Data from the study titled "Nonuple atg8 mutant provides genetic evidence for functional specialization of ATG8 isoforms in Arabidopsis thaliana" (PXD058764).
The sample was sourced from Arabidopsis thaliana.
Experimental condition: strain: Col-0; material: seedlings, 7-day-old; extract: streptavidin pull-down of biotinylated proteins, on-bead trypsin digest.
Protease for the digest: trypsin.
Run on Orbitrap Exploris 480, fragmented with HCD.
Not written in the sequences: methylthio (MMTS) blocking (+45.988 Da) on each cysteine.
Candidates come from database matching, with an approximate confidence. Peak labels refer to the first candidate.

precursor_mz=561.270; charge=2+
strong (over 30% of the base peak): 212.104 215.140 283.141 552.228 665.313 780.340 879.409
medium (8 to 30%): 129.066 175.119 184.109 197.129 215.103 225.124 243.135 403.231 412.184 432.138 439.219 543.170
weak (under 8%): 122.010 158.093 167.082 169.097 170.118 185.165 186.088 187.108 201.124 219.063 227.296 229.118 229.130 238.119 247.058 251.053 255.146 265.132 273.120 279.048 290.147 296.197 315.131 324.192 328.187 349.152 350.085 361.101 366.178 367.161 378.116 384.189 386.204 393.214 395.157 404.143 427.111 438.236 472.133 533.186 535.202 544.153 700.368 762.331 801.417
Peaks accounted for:
158.09  y1-NH3+
175.12  y1+
187.11  internal VD-CO
201.12  internal DL-CO
215.10  internal VD
215.14  a2+
225.12  b2-H2O+
229.12  internal DL
243.14  b2+
273.12  y2-NH3+
290.15  y2+
324.19  b3-H2O+
328.19  internal IVD
378.12  internal DLC
386.20  y3-NH3+
403.23  y3+
439.22  b4-H2O+
535.20  y4-NH3+
552.23  y4+
665.31  y5+
762.33  y6-H2O+
780.34  y6+
879.41  y7+
Sequence: EIVDLCLDR (almost certain)
Mods: only the fixed ones
Monoisotopic mass: 1120.5257 Da
Share of listed intensity explained: 63%
Bonds covered: 7 of 8
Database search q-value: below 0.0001
Measured neutral mass: 1120.525 Da
Residues the ladder does not order: E1-I2